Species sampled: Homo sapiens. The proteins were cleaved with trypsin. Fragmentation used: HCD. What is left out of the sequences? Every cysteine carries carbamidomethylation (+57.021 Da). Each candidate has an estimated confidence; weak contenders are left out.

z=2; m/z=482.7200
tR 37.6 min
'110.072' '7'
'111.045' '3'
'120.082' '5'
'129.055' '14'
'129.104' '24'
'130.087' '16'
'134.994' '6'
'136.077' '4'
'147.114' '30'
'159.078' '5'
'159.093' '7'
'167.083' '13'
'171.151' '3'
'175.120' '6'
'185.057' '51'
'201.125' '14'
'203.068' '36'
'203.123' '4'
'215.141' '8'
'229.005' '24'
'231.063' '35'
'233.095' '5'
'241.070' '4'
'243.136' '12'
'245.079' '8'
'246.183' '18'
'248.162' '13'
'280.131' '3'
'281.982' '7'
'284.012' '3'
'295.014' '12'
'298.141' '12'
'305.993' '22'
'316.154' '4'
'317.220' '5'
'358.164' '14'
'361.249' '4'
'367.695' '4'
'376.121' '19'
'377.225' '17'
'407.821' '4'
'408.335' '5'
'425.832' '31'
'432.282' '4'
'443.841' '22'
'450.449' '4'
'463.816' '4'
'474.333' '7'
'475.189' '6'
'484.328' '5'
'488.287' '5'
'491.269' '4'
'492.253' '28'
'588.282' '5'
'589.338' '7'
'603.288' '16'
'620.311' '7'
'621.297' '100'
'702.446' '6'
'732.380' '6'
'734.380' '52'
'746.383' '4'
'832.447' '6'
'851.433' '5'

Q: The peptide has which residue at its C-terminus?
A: K = lysine.

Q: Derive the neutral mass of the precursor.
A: 963.425 Da [(m/z − 1.00728) × 2].

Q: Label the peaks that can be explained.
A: {"y1+": 147.114, "y2+": 246.183, "y3+": 377.225, "y4+": 492.253, "y5+": 621.297, "y6+": 734.380, "y6++": 367.695, "b2+": 231.063, "y1-H2O+": 129.104, "y1-NH3+": 130.087, "y5-H2O+": 603.288, "a2+": 203.068, "a3+": 316.154, "int. IE-CO": 215.141, "int. IE": 243.136, "int. EN[Deamidated]": 245.079, "int. DIE": 358.164, "int. EN[Deamidated]M": 376.121, "int. EN[Deamidated]MV": 475.189}

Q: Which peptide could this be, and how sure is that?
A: DDIEN[Deamidated]MVK
Probability correct: 0.90

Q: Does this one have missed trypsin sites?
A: Zero.

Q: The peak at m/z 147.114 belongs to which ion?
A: The peak at m/z 147.114 belongs to y1+, i.e. the last residue (K), charge 1+.